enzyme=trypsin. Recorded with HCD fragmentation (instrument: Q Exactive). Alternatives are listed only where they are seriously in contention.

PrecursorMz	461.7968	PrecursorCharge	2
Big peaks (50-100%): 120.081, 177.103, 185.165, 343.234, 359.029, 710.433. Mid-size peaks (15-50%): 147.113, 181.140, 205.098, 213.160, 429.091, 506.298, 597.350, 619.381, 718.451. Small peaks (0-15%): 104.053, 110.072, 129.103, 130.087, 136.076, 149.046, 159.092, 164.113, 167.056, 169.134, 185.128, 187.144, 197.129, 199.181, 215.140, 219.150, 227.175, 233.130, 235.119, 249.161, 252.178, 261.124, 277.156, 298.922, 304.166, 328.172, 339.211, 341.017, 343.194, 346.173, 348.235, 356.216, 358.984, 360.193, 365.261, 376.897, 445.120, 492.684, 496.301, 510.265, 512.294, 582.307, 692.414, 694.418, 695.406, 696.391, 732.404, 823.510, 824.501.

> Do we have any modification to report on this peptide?
Yes, it is modified: a heavy SILAC label on R8.

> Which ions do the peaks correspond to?
104.053 M immonium; 164.113 y1-NH3; 181.140 y1; 185.165 a2; 213.160 b2; 252.178 y2; 348.235 y3-NH3; 365.261 y3; 496.301 y4; 597.350 y5; 710.433 y6; 823.510 y7

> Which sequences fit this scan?
VLLTMIAR[+6.0201] - 99%

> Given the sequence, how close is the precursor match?
The error is +1.5 ppm relative to the theoretical m/z of 461.7961.